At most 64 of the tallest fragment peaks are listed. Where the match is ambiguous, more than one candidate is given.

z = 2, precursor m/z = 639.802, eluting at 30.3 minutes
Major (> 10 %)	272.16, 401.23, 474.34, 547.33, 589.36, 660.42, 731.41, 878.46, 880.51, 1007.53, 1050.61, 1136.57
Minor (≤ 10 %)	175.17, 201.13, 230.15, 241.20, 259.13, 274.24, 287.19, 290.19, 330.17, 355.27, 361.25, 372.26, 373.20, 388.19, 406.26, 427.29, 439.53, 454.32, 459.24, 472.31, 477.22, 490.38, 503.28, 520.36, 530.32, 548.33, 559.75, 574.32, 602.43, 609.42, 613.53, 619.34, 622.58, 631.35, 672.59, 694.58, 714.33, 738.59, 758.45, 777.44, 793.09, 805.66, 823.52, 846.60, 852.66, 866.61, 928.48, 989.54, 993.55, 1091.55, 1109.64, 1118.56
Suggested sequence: AAEEFAADLADR (confident)
Modified residues: none | Molecular formula: C54H83N15O21 | Calculated mass: 1277.5888 Da | Bond coverage: 10 of 11 | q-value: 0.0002 | Neutral mass: 1277.589 Da
Annotated peaks:
  175.17 y(1)+
  272.16 b(3)+
  290.19 y(2)+
  361.25 y(3)+
  401.23 b(4)+
  474.34 y(4)+
  520.36 a(5)+
  530.32 b(5)-H2O+
  548.33 b(5)+
  589.36 y(5)+
  619.34 b(6)+
  660.42 y(6)+
  714.33 y(7)-NH3+
  731.41 y(7)+
  777.44 a(8)+
  878.46 y(8)+
  989.54 b(10)+
  1007.53 y(9)+
  1118.56 y(10)-H2O+
  1136.57 y(10)+

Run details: Recorded for this sample: run type: fraction series; organism: Candidatus Nanohaloarchaeum antarcticus with Halorubrum lacusprofundi (enrichment co-culture); material: cells (whole cell protein extract); extract: SDS-PAGE gel slice, in-gel trypsin digest; fraction: gel slice 52-95 kDa. The protease used was trypsin. For these measurements the instrument was Orbitrap Fusion Lumos. Fragment m/z values are accurate only to about 0.5.